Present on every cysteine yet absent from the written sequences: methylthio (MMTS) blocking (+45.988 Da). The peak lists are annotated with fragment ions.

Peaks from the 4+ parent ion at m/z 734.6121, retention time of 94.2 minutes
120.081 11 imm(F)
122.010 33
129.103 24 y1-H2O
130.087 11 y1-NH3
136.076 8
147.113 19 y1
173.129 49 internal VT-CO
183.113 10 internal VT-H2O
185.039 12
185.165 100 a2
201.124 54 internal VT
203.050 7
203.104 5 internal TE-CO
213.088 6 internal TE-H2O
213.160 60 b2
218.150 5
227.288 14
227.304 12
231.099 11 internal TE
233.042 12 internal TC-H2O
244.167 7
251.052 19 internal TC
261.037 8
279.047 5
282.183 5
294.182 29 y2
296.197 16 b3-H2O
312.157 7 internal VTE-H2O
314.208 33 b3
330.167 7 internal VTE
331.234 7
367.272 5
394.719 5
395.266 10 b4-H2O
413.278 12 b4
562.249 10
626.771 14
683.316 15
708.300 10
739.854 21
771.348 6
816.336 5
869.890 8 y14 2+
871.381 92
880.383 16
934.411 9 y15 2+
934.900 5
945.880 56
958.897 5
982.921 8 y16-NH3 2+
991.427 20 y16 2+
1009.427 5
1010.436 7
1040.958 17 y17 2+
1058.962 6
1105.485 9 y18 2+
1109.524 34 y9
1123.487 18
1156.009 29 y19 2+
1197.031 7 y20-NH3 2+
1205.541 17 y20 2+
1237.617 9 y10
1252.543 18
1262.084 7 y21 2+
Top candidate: LVTVIVTEVNETCNHKPLEETMDFK - 99%
Modified residues: only the fixed ones
Chemical formula: C127H207N31O42S3
Theoretical neutral mass: 2934.4177 Da
Intensity explained: 61%
Bond coverage: 14 of 24
Precursor neutral mass: 2934.419 Da

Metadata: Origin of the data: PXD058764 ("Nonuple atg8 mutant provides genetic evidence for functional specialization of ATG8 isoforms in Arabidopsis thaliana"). The origin of the sample is Arabidopsis thaliana. Recorded for this sample: strain: Col-0; material: seedlings, 7-day-old; extract: streptavidin pull-down of biotinylated proteins, on-bead trypsin digest. Protein cleavage by trypsin. The instrument was Orbitrap Exploris 480, and the fragmentation method was HCD.